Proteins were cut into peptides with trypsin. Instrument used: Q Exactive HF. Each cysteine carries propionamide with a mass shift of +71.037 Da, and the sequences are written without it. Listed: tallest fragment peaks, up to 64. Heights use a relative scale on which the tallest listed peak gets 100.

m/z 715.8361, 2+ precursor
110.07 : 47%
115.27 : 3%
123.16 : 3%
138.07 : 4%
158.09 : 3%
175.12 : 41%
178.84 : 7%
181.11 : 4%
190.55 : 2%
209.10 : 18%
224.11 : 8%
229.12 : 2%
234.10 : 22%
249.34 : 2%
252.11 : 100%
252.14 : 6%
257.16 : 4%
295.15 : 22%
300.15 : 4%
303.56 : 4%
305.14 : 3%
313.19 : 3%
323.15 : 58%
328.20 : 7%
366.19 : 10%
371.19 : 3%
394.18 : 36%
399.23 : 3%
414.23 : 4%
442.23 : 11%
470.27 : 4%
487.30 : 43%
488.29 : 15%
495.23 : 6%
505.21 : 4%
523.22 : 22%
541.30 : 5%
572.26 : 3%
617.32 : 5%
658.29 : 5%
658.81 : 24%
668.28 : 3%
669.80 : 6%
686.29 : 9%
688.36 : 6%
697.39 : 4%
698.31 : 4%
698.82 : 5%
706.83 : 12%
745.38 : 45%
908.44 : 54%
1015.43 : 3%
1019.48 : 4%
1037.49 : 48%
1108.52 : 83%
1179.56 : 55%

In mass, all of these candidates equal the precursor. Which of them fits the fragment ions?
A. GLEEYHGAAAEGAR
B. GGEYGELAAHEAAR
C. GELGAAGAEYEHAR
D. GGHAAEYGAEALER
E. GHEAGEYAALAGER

Best fit: D
Matched b and y ions by option: 2 for A, 2 for B, 2 for C, 15 for D and 1 for E.

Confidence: high, 99%
Assigned peaks:
110.07 → imm. H
158.09 → y1-NH3
175.12 → y1
181.11 → internal HA-CO
209.10 → internal HA
224.11 → a3
234.10 → b3-H2O
252.11 → b3
295.15 → a4
305.14 → b4-H2O
323.15 → b4
366.19 → a5
394.18 → b5
399.23 → y3-H2O
470.27 → y4-H2O
488.29 → y4
495.23 → a6
523.22 → b6
617.32 → y5
658.29 → a7
658.81 → y12++
668.28 → b7-H2O
686.29 → b7
688.36 → y6
706.83 → p-H2O++
745.38 → y7
908.44 → y8
1019.48 → y9-H2O
1037.49 → y9
1108.52 → y10
1179.56 → y11